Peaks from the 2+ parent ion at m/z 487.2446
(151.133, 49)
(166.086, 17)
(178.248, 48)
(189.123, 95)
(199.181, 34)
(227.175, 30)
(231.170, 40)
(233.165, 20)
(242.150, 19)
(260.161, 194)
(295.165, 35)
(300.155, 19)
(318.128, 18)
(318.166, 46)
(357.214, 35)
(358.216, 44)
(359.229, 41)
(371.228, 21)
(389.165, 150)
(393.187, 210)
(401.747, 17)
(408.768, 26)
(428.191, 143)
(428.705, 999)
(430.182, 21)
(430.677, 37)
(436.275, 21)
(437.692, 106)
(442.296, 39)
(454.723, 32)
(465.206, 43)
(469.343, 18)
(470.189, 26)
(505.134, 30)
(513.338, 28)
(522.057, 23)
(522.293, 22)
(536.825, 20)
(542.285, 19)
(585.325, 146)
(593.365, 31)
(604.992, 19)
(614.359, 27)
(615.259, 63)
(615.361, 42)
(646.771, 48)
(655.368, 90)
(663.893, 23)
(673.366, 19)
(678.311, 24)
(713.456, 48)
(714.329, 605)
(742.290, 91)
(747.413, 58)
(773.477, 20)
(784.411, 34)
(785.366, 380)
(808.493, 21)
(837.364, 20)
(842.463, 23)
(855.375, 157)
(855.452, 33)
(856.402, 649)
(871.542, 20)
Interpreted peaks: 856.402: b8 | 714.329: b6 | 785.366: b7 | 260.161: y3 | 389.165: b3 | 585.325: y6 | 189.123: y2 | 615.259: b5 | 359.229: y4 | 242.150: y3-H2O | 300.155: EVA internal | 318.128: b2
Call: WMAPEVAAV (prob. 99%)
Theoretical neutral mass: 972.4739 Da
Matched intensity: 43%
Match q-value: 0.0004
Precursor neutral mass: 972.475 Da
Residues whose order the peaks leave open: W1-M2, P4-E5
Likely co-fragmented peptide: LLDEAIEAV, charge 2, m/z 486.77; its peaks: 227.175: b2 | 318.166: y3 | 542.285: b5 | 655.368: b6 | 784.411: b7 | 855.452: b8

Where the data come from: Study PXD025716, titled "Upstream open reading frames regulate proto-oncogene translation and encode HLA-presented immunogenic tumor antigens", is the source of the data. The biological material was derived from Homo sapiens. The sample: material: CD34-enriched hematopoietic progenitor cells from mobilized blood; clinical group: benign (no hematological malignancy); extract: HLA class I peptides (W6/32 immunoaffinity); method: nano-LC-MS/MS, Orbitrap Fusion Lumos, CID, positive. Protease treatment was omitted before the peptides were measured. Peptides were fragmented with CID.